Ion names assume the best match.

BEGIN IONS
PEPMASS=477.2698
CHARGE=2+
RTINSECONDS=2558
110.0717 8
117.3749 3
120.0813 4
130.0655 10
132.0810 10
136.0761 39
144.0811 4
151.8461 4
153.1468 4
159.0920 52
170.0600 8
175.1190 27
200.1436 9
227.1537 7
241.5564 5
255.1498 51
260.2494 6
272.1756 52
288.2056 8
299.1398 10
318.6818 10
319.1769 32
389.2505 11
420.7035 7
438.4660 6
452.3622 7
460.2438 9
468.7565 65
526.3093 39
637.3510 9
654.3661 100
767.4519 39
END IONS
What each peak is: 654.37 is y5; 468.76 is prec-NH3++; 272.18 is a2; 159.09 is immonium W; 767.45 is y6; 526.31 is y4; 319.18 is y5-NH3++; 175.12 is y1; 389.25 is y3; 318.68 is y5-H2O++; 288.21 is y2; 110.07 is immonium H
Top candidate: WLQHTLR
Match probability: 0.99
Molecular formula: C44H68N14O10; Theoretical neutral mass: 952.5243 Da; Protein match: CASP8 and FADD-like apoptosis regulator (CFLAR, O15519); Species: Homo sapiens; Residues the ladder does not order: none

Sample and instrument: The sample is from Homo sapiens. The technique used to fragment the peptides was HCD.